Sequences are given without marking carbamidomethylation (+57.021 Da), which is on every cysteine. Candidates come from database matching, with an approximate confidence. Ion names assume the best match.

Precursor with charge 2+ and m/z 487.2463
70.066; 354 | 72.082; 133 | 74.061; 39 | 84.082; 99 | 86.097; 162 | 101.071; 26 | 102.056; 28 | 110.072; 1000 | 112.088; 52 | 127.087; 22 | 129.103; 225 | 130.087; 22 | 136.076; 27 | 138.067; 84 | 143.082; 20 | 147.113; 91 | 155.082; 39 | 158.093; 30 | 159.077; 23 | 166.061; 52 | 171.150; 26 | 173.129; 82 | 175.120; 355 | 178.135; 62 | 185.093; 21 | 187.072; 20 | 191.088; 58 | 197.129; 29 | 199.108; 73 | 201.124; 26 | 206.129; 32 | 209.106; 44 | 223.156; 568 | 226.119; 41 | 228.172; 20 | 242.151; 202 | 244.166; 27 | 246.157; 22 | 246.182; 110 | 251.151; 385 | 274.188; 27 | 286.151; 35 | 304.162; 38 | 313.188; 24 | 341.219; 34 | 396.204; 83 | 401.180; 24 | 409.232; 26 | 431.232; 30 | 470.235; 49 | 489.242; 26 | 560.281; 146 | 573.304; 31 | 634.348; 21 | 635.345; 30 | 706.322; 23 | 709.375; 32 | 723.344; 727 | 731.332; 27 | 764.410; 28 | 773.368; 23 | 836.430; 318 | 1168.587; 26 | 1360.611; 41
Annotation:
ion	m/z
y1 +R	175.12
y2 +E	304.16
y4 +AN	489.24
y5 +A	560.28
y6 +Y	723.34
y7 +L	836.43
b2 +HL	251.15
y1-NH3	158.09
y2-H2O	286.15
y3-NH3	401.18
y6-NH3	706.32
b3-H2O	396.20
a2	223.16
internal AA	143.08
imm L/I	86.10
imm E	102.06
imm H	110.07
imm R-NH3	112.09
imm Y	136.08
Sequence: HLYAANER
Match confidence: secure, 99%
Runners-up: none in contention
PTMs: none | Formula: C42H64N14O13 | Monoisotopic mass: 972.4777 Da | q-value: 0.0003 | Protein match: 6-phosphogluconolactonase (pgl1, A0ABY3YUQ4) | Residues: 315-322

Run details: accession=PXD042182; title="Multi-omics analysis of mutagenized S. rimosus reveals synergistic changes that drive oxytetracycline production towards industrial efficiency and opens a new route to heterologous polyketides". The biological material was derived from Streptomyces rimosus subsp. rimosus. Recorded for this sample: material: cells. Proteins were subjected to digestion with trypsin. Mass spectrometer used: Q Exactive HF. Note that fragments of known charge are reported as if singly charged.